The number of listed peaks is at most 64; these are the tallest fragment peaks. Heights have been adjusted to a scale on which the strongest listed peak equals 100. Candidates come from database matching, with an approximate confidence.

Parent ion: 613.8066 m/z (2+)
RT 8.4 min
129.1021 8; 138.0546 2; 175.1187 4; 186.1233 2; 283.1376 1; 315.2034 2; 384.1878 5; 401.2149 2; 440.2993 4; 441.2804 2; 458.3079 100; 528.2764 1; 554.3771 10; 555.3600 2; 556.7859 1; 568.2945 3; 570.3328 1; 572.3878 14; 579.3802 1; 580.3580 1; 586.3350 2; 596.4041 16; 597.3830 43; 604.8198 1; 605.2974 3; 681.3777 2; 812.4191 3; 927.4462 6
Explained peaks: 175.1187 -> y1; 568.2945 -> y5; 681.3777 -> y6; 812.4191 -> y7; 927.4462 -> y8; 528.2764 -> y9(2+); 556.7859 -> y10(2+); 283.1376 -> b3-NH3; 605.2974 -> parent-NH3(2+)
Leading candidate: NGKDMLANHAR [strong]
Chemical formula: C49H83N19O16S; Error: +0.0 ppm; Explained intensity: 10%; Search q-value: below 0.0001; Source protein: Uncharacterized protein (Amuc_2112, B2UPP3); Observed mass: 1225.599 Da

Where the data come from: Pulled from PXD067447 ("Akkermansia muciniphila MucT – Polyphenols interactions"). This sample is of Akkermansia muciniphila ATCC BAA-835 origin. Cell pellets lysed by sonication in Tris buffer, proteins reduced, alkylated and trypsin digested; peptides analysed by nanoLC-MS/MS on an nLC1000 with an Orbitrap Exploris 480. Recorded for this sample: strain: MucT (ATCC BAA-835); material: cells; medium: basal medium; treatment: vehicle control; time: 21 h. Protein cleavage by trypsin. Fragmentation: HCD; instrument: Orbitrap Exploris 480.